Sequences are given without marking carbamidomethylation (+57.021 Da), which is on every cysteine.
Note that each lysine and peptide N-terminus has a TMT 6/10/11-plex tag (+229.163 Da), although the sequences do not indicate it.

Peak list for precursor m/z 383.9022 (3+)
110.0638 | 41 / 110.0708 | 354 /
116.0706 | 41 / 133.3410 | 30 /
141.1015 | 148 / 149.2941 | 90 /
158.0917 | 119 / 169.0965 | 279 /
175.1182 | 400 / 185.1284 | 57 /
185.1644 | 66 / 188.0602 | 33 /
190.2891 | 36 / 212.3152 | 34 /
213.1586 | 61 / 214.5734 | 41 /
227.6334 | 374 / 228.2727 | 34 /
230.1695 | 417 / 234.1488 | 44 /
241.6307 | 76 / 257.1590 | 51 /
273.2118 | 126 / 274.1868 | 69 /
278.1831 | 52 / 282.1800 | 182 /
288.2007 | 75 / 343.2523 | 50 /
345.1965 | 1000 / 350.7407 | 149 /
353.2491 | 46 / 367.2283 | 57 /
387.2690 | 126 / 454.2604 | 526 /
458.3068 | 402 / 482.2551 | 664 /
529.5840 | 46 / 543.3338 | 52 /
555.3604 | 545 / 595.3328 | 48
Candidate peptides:
1. DHIPALVR: secure
PTMs: only the fixed ones; Chemical formula: C49[13C]4H89N14[15N]O13; Precursor error: -1.8 ppm; Bonds covered: 7 of 7; Observed mass: 1148.685 Da; Order not fixed by the main ion series: none
Peak annotations:
* 175.1182 = y1+
* 274.1868 = y2+
* 387.2690 = y3+
* 458.3068 = y4+
* 555.3604 = y5+
* 278.1831 = y5++
* 345.1965 = b1+
* 482.2551 = b2+
* 241.6307 = b2++
* 595.3328 = b3+
* 158.0917 = y1-NH3+
* 257.1590 = y2-NH3+
* 454.2604 = a2+
* 141.1015 = int PA-CO
* 169.0965 = int PA
* 185.1284 = int AL
* 185.1644 = int LV-CO
* 213.1586 = int LV
* 282.1800 = int IPA
* 110.0708 = immonium H
* 230.1695 = intact tag

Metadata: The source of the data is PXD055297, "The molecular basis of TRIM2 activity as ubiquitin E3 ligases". The study's record names Homo sapiens and Mus musculus. Lysis, reduction/alkylation, SP3 trypsin digestion, TMT isobaric labelling, pooling, offline high pH reversed-phase fractionation; nanoLC C18 with DDA on Orbitrap Fusion Lumos, positive mode. The protease here was trypsin. Fragmentation: HCD.